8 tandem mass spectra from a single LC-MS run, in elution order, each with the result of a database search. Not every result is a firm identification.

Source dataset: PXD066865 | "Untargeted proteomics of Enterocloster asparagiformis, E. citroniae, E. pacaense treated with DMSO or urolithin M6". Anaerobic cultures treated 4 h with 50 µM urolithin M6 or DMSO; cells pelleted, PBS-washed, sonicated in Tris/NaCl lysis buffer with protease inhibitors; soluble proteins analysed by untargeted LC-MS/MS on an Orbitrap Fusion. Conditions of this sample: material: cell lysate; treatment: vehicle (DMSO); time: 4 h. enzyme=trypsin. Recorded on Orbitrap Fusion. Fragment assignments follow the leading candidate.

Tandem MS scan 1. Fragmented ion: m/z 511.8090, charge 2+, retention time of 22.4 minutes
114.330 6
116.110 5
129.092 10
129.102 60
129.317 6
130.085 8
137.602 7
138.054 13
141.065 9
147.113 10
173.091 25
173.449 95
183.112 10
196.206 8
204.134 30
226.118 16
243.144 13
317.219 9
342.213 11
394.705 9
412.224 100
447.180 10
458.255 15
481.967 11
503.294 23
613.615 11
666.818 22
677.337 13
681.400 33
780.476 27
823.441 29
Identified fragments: 147.113 (y1) | 204.134 (y2) | 317.219 (y3) | 681.400 (y6) | 780.476 (y7) | 243.144 (b2) | 342.213 (b3) | 129.102 (y1-H2O) | 130.085 (y1-NH3) | 226.118 (b2-NH3) | 503.294 (parent-NH3++)
Potential peptides:
1) NKVHQVIGK: confident, 99%
Protein match: Pyridoxal phosphate homeostasis protein (CLOSTASPAR_06074, C0D9X4)
Observed mass: 1021.603 Da

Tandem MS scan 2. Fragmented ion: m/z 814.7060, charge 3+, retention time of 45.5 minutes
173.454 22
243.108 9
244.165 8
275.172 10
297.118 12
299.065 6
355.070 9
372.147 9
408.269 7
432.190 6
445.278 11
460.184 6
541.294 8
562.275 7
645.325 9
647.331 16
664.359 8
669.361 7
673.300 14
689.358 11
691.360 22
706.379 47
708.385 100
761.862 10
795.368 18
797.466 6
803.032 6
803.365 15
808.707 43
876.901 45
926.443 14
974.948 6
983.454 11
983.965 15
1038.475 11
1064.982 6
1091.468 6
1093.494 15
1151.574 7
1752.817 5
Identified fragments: 244.165 (y2) | 795.368 (y16++) | 1752.817 (y17) | 876.901 (y17++) | 926.443 (y18++) | 983.454 (y19++) | 1064.982 (y20++) | 1093.494 (y21++) | 974.948 (y19-NH3++) | 297.118 (b3-NH3) | 460.184 (b4-NH3) | 673.300 (b6-NH3) | 1091.468 (b21-NH3++) | 808.707 (parent-H2O+++) | 983.965 (y19++ iso1)
Potential peptides:
1) QQGYNVYSQQSGNSGSGGNREPK: fairly confident, 90%
Protein match: Trypsin-like peptidase domain-containing protein (WMQ36_12065, A0ABV1D6V7)
Observed mass: 2441.096 Da

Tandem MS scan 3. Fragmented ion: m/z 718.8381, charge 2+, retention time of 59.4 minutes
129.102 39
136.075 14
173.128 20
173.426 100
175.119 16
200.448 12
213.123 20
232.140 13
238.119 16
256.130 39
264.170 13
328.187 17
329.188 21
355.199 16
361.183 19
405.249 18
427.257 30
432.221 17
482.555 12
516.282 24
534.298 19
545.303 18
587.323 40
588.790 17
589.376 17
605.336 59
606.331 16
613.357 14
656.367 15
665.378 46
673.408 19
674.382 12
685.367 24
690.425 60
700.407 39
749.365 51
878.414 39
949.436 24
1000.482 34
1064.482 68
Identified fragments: 175.119 (y1) | 232.140 (y2) | 361.183 (y3) | 432.221 (y4) | 545.303 (y5) | 749.365 (y7) | 878.414 (y8) | 949.436 (y9) | 1064.482 (y10) | 685.367 (y7-CH4SO) | 256.130 (b3-H2O) | 355.199 (b4-H2O)
Potential peptides:
1) ATTVDAEGM(ox)IAEGR: confident, 99%
Protein match: Probable transaldolase (tal, C0DBD3)
Observed mass: 1435.662 Da

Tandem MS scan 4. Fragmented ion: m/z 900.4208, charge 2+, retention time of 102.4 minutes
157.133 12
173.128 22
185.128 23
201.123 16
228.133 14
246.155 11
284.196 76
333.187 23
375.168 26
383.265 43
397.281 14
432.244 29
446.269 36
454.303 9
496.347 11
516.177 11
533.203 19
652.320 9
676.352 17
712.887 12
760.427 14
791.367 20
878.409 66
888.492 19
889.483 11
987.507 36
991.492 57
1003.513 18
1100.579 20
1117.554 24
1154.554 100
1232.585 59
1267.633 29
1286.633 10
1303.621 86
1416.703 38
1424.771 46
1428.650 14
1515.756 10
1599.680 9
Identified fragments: 676.352 (y6) | 791.367 (y7) | 878.409 (y8) | 991.492 (y9) | 1154.554 (y10) | 1267.633 (y11) | 1428.650 (y12) | 201.123 (b2) | 533.203 (b5) | 516.177 (b5-NH3) | 173.128 (a2)
Potential peptides:
1) SLGNC[+58.0055]IYLSDTEAEVK: fairly confident, 90%
Protein match: Tryptophan--tRNA ligase (trpS, A0ABV1DC81)
Observed mass: 1798.827 Da
Likely interfering peptide: ALVVLADNDQNTVLSAR, 2+, precursor 899.99. Ions: 185.128 (b2) | 246.155 (y2) | 284.196 (b3) | 333.187 (y3) | 383.265 (b4) | 446.269 (y4) | 496.347 (b5) | 760.427 (y7) | 888.492 (y8) | 1003.513 (y9) | 1117.554 (y10) | 1232.585 (y11) | 1303.621 (y12) | 1416.703 (y13)

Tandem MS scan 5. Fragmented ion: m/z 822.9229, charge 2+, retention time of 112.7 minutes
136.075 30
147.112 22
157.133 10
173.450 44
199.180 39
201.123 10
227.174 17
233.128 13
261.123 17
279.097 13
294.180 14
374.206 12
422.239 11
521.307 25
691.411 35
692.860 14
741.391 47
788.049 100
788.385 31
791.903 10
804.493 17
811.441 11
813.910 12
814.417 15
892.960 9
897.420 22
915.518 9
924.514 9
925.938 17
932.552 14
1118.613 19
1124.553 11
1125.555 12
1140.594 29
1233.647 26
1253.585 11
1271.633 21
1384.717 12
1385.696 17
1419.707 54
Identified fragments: 147.112 (y1) | 811.441 (y6) | 924.514 (y7) | 1140.594 (y9) | 1271.633 (y10) | 1384.717 (y11) | 692.860 (y11++) | 741.391 (y12++) | 261.123 (b2) | 374.206 (b3) | 233.128 (a2) | 813.910 (parent-H2O++) | 136.075 (immonium Y) | 814.417 (parent-H2O++ iso1)
Potential peptides:
1) YPLMSEIKEMYLK: confident, 99%
Observed mass: 1643.831 Da

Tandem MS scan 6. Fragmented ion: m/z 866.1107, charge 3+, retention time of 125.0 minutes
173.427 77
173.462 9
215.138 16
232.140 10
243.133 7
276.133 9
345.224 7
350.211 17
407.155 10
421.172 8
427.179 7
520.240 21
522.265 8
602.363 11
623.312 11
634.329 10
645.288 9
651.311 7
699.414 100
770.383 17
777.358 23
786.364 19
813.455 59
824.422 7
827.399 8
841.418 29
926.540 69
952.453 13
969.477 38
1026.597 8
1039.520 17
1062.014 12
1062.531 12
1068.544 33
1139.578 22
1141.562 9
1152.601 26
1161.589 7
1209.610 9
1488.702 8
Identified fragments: 232.140 (y2) | 345.224 (y3) | 602.363 (y6) | 699.414 (y7) | 350.211 (y7++) | 813.455 (y8) | 926.540 (y9) | 276.133 (b3) | 1039.520 (b10) | 1152.601 (b11) | 786.364 (b15++) | 777.358 (b15-H2O++) | 215.138 (int. EI-CO) | 243.133 (int. EI)
Potential peptides:
1) FGAILGDHVEIGC[+58.0055]NSVLNPGTVIGR: fairly confident, 90%
Protein match: NDP-sugar pyrophosphorylase family protein (ABID13_005167, A0AA41FHK1)
Observed mass: 2595.310 Da

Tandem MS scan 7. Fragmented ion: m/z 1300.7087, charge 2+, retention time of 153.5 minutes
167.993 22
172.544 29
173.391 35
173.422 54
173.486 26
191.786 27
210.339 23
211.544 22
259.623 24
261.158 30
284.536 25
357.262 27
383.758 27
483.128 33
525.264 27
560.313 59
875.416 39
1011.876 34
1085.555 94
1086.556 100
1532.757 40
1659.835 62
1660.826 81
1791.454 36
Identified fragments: 560.313 (y5) | 875.416 (y8) | 1085.555 (y10) | 1659.835 (y16) | 261.158 (b2) | 1086.556 (y10 iso1) | 1660.826 (y16 iso1)
Potential peptides:
1) IFIQGIGLVGAGEFLPIAEDSGQIR: tentative, 55%
Observed mass: 2599.403 Da

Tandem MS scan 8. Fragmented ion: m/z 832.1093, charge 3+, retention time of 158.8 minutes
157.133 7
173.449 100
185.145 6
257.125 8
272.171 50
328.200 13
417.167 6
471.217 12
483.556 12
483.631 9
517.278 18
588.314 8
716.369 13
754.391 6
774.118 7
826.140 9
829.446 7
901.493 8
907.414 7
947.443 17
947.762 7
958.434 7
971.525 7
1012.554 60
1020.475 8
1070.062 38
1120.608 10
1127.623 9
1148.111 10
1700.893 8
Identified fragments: 517.278 (y4) | 588.314 (y5) | 716.369 (y6) | 829.446 (y7) | 971.525 (y9) | 1012.554 (y18++) | 1070.062 (y19++) | 1148.111 (y21++) | 257.125 (b4) | 471.217 (b6)
Potential peptides:
1) AGAGVDPALIREMLEAAIQAPSWK: fairly confident, 90%
Protein match: Nitroreductase family protein (WMQ36_17905, A0ABV1D8Y0)
Observed mass: 2493.306 Da